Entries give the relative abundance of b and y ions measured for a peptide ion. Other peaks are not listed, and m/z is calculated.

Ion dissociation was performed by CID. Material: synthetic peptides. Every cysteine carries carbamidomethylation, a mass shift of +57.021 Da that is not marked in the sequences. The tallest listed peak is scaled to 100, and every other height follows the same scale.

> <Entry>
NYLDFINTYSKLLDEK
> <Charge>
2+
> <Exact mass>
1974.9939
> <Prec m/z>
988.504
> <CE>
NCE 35
mass/charge Abundance assignment
276.155 3 y2
278.114 1 b2
391.182 31 y3
391.198 31 b3
498.274 1 y8 2+
504.266 17 y4
506.225 11 b4
548.798 1 y9 2+
617.350 22 y5
653.293 20 b5
662.361 4 y11 2+
680.333 4 b11 2+
735.896 37 y12 2+
736.875 6 b12 2+
745.445 13 y6
766.377 19 b6
793.409 33 y13 2+
793.417 33 b13 2+
832.477 37 y7
849.951 80 y14 2+
880.420 7 b7
931.483 21 y15 2+
981.468 4 b8
995.541 17 y8
1096.589 32 y9
1144.531 6 b9
1210.631 100 y10
1231.563 5 b10
1323.715 42 y11
1359.658 7 b11
1470.784 43 y12
1472.742 18 b12
1585.811 56 y13
1585.826 56 b13
1698.895 9 y14
1700.853 83 b14
1829.896 12 b15
$$$$

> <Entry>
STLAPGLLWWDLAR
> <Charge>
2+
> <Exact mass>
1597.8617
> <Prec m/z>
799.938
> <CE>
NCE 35
mass/charge Abundance assignment
246.156 1 y2
302.171 7 b3
359.240 3 y3
373.208 18 b4
470.261 1 b5
474.267 8 y4
527.282 1 b6
565.311 1 y9 2+
613.838 96 y10 2+
640.366 8 b7
649.356 29 y11 2+
660.346 17 y5
753.451 11 b8
756.422 1 y13 2+
846.426 32 y6
939.530 7 b9
959.510 22 y7
1072.594 3 y8
1125.609 5 b10
1129.615 5 y9
1226.668 100 y10
1240.636 2 b11
1297.705 6 y11
1353.720 2 b12
1410.789 1 y12
1424.757 2 b13
$$$$

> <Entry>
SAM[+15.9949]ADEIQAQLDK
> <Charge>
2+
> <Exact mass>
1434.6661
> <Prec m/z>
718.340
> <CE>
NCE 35
mass/charge Abundance assignment
262.140 13 y2
306.112 8 b3
375.224 32 y3
377.149 8 b4
408.235 1 y7 2+
492.176 14 b5
503.282 30 y4
530.269 4 y9 2+
574.320 64 y5
621.218 19 b6
639.306 100 y11 2+
674.824 4 y12 2+
702.378 74 y6
734.303 24 b7
815.462 48 y7
862.361 28 b8
933.398 24 b9
944.505 35 y8
1059.532 44 y9
1061.457 32 b10
1130.569 50 y10
1174.541 19 b11
1277.604 3 y11
1289.568 15 b12
1348.641 1 y12
$$$$

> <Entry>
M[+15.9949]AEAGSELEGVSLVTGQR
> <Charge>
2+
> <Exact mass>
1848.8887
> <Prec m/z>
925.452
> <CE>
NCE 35
mass/charge Abundance assignment
303.178 1 y2
348.122 3 b3
360.199 11 y3
419.159 3 b4
461.247 45 y4
476.181 1 b5
523.285 1 y10 2+
560.315 27 y5
563.213 1 b6
644.349 2 y12 2+
673.399 21 y6
687.865 2 y13 2+
692.256 6 b7
716.376 3 y14 2+
751.894 3 y15 2+
760.431 100 y7
805.340 15 b8
816.415 7 y16 2+
859.500 7 y8
916.521 70 y9
934.382 5 b9
991.404 7 b10
1045.564 30 y10
1090.472 57 b11
1158.648 19 y11
1177.504 11 b12
1287.690 9 y12
1290.588 7 b13
1374.722 7 y13
1389.657 35 b14
1431.744 15 y14
1490.704 10 b15
1502.781 14 y15
1675.784 5 b17
$$$$

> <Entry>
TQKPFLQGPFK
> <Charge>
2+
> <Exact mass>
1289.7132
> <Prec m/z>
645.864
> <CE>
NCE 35
mass/charge Abundance assignment
230.114 11 b2
294.181 1 y2
301.668 1 b5 2+
345.203 1 y6 2+
358.208 3 b3
358.211 3 b6 2+
391.234 1 y3
418.737 1 y7 2+
422.240 1 b7 2+
448.255 5 y4
450.751 1 b8 2+
455.261 1 b4
467.263 1 y8 2+
499.277 2 b9 2+
531.311 32 y9 2+
572.811 1 b10 2+
576.314 3 y5
595.340 1 y10 2+
602.330 1 b5
689.398 2 y6
715.414 2 b6
836.466 2 y7
843.472 4 b7
900.494 1 b8
933.519 100 y8
997.547 1 b9
1061.614 16 y9
1144.615 2 b10
1189.673 1 y10
$$$$

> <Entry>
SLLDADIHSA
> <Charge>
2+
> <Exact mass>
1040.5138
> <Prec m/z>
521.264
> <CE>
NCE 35
mass/charge Abundance assignment
177.087 2 y2
201.123 40 b2
314.146 33 y3
314.207 33 b3
421.206 51 y8 2+
427.230 12 y4
429.234 14 b4
433.224 1 b8 2+
476.740 9 b9 2+
477.748 7 y9 2+
500.271 11 b5
542.257 20 y5
613.294 27 y6
615.298 8 b6
728.321 81 y7
728.383 81 b7
841.405 100 y8
865.441 5 b8
952.473 1 b9
954.489 1 y9
$$$$

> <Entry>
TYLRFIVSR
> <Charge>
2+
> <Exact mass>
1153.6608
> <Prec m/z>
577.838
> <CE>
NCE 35
mass/charge Abundance assignment
175.119 27 y1
262.151 22 y2
265.118 31 b2
311.190 29 y5 2+
361.219 28 y3
378.202 7 b3
389.240 5 y6 2+
397.732 1 b6 2+
445.782 21 y7 2+
447.266 2 b7 2+
474.303 28 y4
490.782 5 b8 2+
527.314 14 y8 2+
534.303 33 b4
621.372 100 y5
681.372 7 b5
777.473 6 y6
794.456 36 b6
890.557 1 y7
893.524 63 b7
980.556 42 b8
$$$$

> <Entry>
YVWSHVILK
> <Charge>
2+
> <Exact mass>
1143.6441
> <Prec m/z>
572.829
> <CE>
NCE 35
mass/charge Abundance assignment
260.197 5 y2
263.139 15 b2
305.208 2 y5 2+
337.158 1 b5 2+
348.724 1 y6 2+
373.281 5 y3
386.692 1 b6 2+
441.763 52 y7 2+
443.235 1 b7 2+
449.218 3 b3
472.349 5 y4
491.298 11 y8 2+
499.777 1 b8 2+
536.250 3 b4
609.408 12 y5
673.309 2 b5
696.440 30 y6
772.378 7 b6
882.520 100 y7
885.462 11 b7
981.588 2 y8
998.546 11 b8
$$$$

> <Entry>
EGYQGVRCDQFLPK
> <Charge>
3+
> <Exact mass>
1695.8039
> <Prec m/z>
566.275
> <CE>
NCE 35
mass/charge Abundance assignment
179.128 1 y3 2+
187.071 1 b2
244.166 11 y2
316.692 1 y5 2+
350.135 2 b3
357.250 2 y3
374.205 1 y6 2+
395.696 1 b7 2+
454.221 1 y7 2+
475.711 1 b8 2+
478.193 1 b4
504.318 10 y4
532.271 41 y8 2+
533.225 6 b9 2+
535.215 1 b5
581.805 7 y9 2+
597.254 1 b10 2+
610.316 100 y10 2+
632.377 6 y5
634.283 1 b6
670.788 1 b11 2+
674.346 9 y11 2+
727.330 1 b12 2+
747.404 2 y6
755.877 3 y12 2+
790.384 1 b7
907.434 3 y7
950.415 1 b8
1065.442 1 b9
1162.604 1 y9
$$$$

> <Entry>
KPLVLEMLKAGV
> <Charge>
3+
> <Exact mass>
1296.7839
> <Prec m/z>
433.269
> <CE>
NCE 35
mass/charge Abundance assignment
170.123 1 b3 2+
175.108 3 y2
219.657 1 b4 2+
226.155 4 b2
244.166 13 y5 2+
246.145 8 y3
276.199 12 b5 2+
309.686 76 y6 2+
339.239 4 b3
340.721 87 b6 2+
374.207 79 y7 2+
374.240 79 y4
406.241 64 b7 2+
438.307 32 b4
462.783 26 b8 2+
480.283 2 y9 2+
487.324 100 y5
526.830 11 b9 2+
536.825 3 y10 2+
551.392 45 b5
562.349 6 b10 2+
585.352 3 y11 2+
590.860 52 b11 2+
618.364 90 y6
680.434 61 b6
747.407 15 y7
811.475 12 b7
860.491 1 y8
924.559 1 b8
1052.654 1 b9
$$$$

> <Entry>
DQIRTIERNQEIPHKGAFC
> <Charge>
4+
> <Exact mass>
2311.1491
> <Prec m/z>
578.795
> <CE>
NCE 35
mass/charge Abundance assignment
179.048 17 y1
240.448 1 y6 3+
244.093 3 b2
257.143 1 b4 2+
291.639 1 y5 2+
307.666 1 b5 2+
310.494 1 y8 3+
326.117 6 y2
338.189 1 b8 3+
353.508 1 y9 3+
357.177 1 b3
364.208 2 b6 2+
376.204 1 b9 3+
396.194 1 y10 3+
397.154 1 y3
418.890 2 b10 3+
428.730 1 b7 2+
434.208 1 y11 3+
454.175 2 y4
461.904 10 b11 3+
486.242 3 y12 3+
499.599 3 b12 3+
529.256 5 y13 3+
529.758 5 y9 2+
563.802 7 b9 2+
566.951 13 y14 3+
577.636 1 b14 3+
582.270 7 y5
593.787 2 y10 2+
600.633 2 y15 3+
614.326 5 b5
652.667 4 y16 3+
690.362 7 y17 3+
692.352 100 b11 2+
719.329 14 y6
727.410 3 b6
748.894 62 b12 2+
793.381 2 y13 2+
797.421 3 b13 2+
816.382 48 y7
856.452 3 b7
865.950 28 b14 2+
900.446 1 y15 2+
929.466 1 y8
958.508 1 b16 2+
978.497 1 y16 2+
1012.553 1 b8
1058.509 1 y9
1067.561 1 b18 2+
1099.068 1 y18 2+
1126.596 1 b9
$$$$